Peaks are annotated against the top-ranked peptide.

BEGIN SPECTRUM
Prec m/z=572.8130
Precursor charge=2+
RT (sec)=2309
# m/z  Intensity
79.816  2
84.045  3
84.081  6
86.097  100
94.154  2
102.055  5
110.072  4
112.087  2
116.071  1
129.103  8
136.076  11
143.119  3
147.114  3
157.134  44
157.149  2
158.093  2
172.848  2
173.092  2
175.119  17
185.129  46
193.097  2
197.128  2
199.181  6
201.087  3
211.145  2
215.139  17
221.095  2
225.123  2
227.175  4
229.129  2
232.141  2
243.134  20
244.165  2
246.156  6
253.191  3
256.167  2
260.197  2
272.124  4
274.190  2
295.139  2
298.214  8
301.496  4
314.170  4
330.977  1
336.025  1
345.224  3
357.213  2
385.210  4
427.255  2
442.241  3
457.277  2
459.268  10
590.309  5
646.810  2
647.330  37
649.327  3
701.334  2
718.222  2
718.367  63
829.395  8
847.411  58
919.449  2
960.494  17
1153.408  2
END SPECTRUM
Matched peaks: 84.045 is Imm-E-H2O; 86.097 is Imm-L/I; 102.055 is Imm-E; 112.087 is Imm-R-NH3; 157.134 is a2; 158.093 is y1-NH3; 173.092 is int EA-CO; 175.119 is y1; 185.129 is b2; 199.181 is int LI-CO; 201.087 is int EA; 215.139 is int IE-CO; 225.123 is int IE-H2O; 227.175 is int LI; 229.129 is y2-NH3; 243.134 is int IE; 246.156 is y2; 298.214 is b3; 314.170 is int IEA; 345.224 is y3; 427.255 is b4; 442.241 is y4-NH3; 459.268 is y4; 590.309 is y5; 647.330 is y6; 701.334 is y7-NH3; 718.367 is y7; 829.395 is y8-H2O; 847.411 is y8; 960.494 is y9
Rank 1: ALIEAGMNVAR - 99%
Formula: C48H85N15O15S
Theoretical neutral mass: 1143.6070 Da
Share of listed intensity explained: 84%
Cleavages seen: 9 of 10
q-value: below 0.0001
Organism: Streptomyces peucetius
Order taken from the database: A1-L2

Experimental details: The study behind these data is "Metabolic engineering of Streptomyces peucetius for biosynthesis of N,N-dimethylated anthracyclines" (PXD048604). Species of origin: Streptomyces peucetius subsp. caesius. The industrial Streptomyces peucetius strain G001 was engineered with aclarubicin and rhodomycin pathway genes and a dnrS deletion to produce N,N-dimethylated anthracyclines. Label-free quantitative proteomics of the engineered strain MAG304, grown in E1 medium and harvested after 2, 3 or 4 days, was used to check whether the P450 DoxA is abundant enough. Proteins were digested with trypsin. Instrument: Q Exactive HF (fragmentation by HCD).